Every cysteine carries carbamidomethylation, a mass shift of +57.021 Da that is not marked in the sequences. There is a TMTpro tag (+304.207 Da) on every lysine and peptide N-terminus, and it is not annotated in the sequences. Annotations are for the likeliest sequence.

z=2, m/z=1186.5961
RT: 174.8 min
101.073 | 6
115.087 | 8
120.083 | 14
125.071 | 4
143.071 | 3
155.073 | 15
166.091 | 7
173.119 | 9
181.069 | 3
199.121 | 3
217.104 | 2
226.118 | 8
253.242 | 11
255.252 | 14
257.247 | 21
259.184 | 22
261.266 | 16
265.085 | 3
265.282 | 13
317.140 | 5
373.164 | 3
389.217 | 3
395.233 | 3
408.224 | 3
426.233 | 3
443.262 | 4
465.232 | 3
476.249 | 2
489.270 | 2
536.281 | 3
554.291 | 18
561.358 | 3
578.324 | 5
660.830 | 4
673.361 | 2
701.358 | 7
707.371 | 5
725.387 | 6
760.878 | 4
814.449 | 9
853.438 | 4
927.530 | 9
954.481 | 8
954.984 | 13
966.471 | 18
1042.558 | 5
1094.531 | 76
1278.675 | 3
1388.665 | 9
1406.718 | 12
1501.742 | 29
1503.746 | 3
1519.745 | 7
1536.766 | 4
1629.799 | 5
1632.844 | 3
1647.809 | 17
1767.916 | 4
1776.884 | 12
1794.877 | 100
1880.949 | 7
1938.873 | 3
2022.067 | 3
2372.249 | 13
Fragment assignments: imm(F) (120.083), QP internal (226.118), LQF internal (389.217), PQSL internal (426.233), y4 (465.232), SLQF internal (476.249), FIID internal (489.270), PQSLQ internal (554.291), b2 (578.324), PQSLQF internal (701.358), b3 (707.371), y6 (725.387), y7 (853.438), b5 (966.471), b6 (1094.531), y11 (1278.675), b9-H2O (1388.665), y12 (1406.718), b10-H2O (1501.742), b10 (1519.745), b11-H2O (1629.799), b11 (1647.809), b12-H2O (1776.884), b12 (1794.877)
Peptide call: CIECVQPQSLQFIIDAF (confidence 0.99)
Mods: only the fixed ones; Formula: C100[13C]7H167N23[15N]2O31S2; Error: -4.2 ppm; Termini: one end was not made by the enzyme; Residues whose order the peaks leave open: C1-I2, C4-V5, P7-L10, I14-F17

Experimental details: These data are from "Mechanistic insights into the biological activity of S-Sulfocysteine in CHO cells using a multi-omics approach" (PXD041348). The origin of the sample is Cricetulus griseus. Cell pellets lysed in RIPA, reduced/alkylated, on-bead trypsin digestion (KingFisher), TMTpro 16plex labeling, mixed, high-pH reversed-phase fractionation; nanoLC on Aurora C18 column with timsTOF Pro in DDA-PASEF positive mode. Recorded for this sample: run type: fraction series; strain: CHO-K1 GS; material: cells; extract: tryptic peptides, high pH reversed-phase fraction; fraction: fraction 3. The digesting enzyme was trypsin. The instrument in this experiment was timsTOF Pro.